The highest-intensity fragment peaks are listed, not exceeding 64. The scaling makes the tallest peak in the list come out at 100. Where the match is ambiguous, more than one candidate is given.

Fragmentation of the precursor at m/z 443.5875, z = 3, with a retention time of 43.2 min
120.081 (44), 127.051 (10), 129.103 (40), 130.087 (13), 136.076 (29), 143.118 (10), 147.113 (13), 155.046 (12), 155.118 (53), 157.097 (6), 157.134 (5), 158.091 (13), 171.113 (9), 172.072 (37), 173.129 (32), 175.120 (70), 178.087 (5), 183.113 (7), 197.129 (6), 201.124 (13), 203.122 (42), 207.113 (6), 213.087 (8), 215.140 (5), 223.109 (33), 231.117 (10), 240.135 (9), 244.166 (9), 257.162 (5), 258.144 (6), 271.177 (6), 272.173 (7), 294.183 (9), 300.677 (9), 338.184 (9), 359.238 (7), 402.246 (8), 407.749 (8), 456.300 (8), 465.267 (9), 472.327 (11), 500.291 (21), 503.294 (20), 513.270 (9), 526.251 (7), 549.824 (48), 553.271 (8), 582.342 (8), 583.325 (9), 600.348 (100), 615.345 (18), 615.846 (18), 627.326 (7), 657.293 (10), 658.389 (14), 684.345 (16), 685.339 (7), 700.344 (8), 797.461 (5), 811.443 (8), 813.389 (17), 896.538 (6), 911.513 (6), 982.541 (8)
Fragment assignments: 175.120 y1, 359.238 y3, 472.327 y4, 658.389 y6, 407.749 y7^2, 500.291 y9^2, 549.824 y10^2, 615.345 y11^2, 231.117 b2, 158.091 y1-17, 271.177 y2-17, 797.461 y7-17, 911.513 y8-17, 982.541 y9-17, 203.122 a2, 615.846 y11^2 M+1
Potential peptides: {"VMVANRGEIAIR": 0.99}
Formula: C56H101N19O16S
Mass error: +0.9 ppm
Bond coverage: 8 of 11
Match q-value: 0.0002
From protein: Pyruvate carboxylase, mitochondrial (PC, P11498)
Species: Homo sapiens
Measured neutral mass: 1327.741 Da
Order not shown by the fragments: A4-N5, G7-E8, A10-I11

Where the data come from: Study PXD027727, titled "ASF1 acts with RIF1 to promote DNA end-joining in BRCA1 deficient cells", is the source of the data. Sampled organism(s): Homo sapiens. Sample details: strain: HEK293T; material: cells; genotype: SFB tag knock-in at endogenous RIF1 N-terminus; treatment: bait: SFB-RIF1; extract: soluble fraction, tandem affinity purification. Proteins were cut into peptides with trypsin. Tandem mass spectra were obtained on Q Exactive HF by means of HCD fragmentation.